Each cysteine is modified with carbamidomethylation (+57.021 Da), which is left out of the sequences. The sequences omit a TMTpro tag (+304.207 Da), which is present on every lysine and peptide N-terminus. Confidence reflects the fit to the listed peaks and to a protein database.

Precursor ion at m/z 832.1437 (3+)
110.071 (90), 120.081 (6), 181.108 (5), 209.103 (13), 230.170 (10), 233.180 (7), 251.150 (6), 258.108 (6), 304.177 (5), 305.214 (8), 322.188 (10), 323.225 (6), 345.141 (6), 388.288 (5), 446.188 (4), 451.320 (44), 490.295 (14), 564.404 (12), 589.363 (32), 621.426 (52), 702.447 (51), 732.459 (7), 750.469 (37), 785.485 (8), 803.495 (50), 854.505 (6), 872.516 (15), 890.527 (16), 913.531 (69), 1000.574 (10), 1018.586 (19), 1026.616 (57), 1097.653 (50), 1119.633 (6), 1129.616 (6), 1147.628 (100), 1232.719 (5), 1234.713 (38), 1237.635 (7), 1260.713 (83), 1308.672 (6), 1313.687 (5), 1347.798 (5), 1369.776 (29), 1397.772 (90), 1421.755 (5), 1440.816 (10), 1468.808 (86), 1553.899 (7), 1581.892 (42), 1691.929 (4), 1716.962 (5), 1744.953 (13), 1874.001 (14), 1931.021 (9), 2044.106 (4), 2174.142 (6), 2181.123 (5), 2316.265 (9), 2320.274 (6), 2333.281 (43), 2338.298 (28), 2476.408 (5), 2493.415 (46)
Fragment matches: 110.071 imm H, 181.108 int(HA-CO), 209.103 int(HA), 251.150 int(LH), 258.108 int(QE), 305.214 whole tag, 322.188 int(LHA), 345.141 int(SQE), 446.188 int(TSQE), 451.320 y_1+, 490.295 b_2+, 564.404 y_2+, 589.363 b_3+, 621.426 y_3+, 702.447 b_4+, 732.459 y_4-H2O+, 750.469 y_4+, 785.485 b_5-H2O+, 803.495 b_5+, 872.516 b_6-H2O+, 890.527 b_6+, 913.531 y_5+, 1000.574 b_7-H2O+, 1018.586 b_7+, 1026.616 y_6+, 1097.653 y_7+, 1119.633 a_8+, 1129.616 b_8-H2O+, 1147.628 b_8+, 1232.719 a_9+, 1234.713 y_8+, 1260.713 b_9+, 1347.798 y_9+, 1369.776 a_10+, 1397.772 b_10+, 1440.816 a_11+, 1468.808 b_11+, 1553.899 a_12+, 1581.892 b_12+, 1691.929 y_12+, 1716.962 a_13+, 1744.953 b_13+, 1874.001 b_14+, 1931.021 b_15+, 2044.106 b_16+
Hits:
  GQVLTSQELHALYEGLK, 0.99
Precursor mass error: +0.2 ppm | Explained intensity: 85% | Backbone bonds with an ion: 15 of 16 | Neutral mass: 2493.409 Da

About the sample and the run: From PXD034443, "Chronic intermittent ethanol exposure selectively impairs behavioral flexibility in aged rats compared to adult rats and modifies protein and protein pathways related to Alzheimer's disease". The sample was sourced from Rattus norvegicus. The sample: material: hippocampus; time: young adult (8 weeks old at start); tmt mix: ethanol gavage and water gavage rats; fraction: 6. The proteins were cleaved with trypsin. Instrument of acquisition: Q Exactive HF.